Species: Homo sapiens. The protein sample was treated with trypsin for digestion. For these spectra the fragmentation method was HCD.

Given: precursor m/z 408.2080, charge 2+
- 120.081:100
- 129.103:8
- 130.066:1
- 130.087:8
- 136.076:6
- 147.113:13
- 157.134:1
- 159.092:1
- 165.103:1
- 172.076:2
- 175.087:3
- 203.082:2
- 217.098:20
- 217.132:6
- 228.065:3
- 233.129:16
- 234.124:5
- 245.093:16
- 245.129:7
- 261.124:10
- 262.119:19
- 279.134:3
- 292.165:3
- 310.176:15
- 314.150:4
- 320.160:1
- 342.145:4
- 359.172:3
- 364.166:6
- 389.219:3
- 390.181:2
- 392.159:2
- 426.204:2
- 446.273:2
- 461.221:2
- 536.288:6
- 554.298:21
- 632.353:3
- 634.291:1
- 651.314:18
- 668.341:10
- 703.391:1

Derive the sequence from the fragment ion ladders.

The precursor is at m/z 408.2080, its charge is 2+, and its neutral mass is 814.401 Da.

Take water plus a proton (19.018) as the start and read the y series from the C-terminus:
y1 147.113: +128.095 = K
y2 310.176: +163.063 = Y
y4 554.298: +244.122 = a gap that fits F + P, or L/I + M (order open)
y5 668.341: +114.043 = N
From the end of the y ladder to the whole peptide (MH+): 147.07 = F

Result: FN(244.122 Da)YK, incomplete where a mass is shown.

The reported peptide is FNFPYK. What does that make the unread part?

FP accounts for the 244.122 gap (calc. 244.121).
Its calculated mass is 814.401 Da, and the precursor gives 814.401.

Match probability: 95%
Annotation: [(120.081, "F immonium"), (554.298, "y4"), (262.119, "b2"), (651.314, "y5-17"), (233.129, "int. PY-28"), (245.093, "b2-17"), (310.176, "y2"), (147.113, "y1"), (261.124, "int. PY"), (668.341, "y5"), (129.103, "y1-18"), (130.087, "y1-17"), (245.129, "int. FP"), (136.076, "Y immonium"), (217.132, "int. FP-28"), (536.288, "y4-18"), (234.124, "a2"), (292.165, "y2-18"), (389.219, "y3-18"), (359.172, "int. NFP"), (392.159, "b3-17")]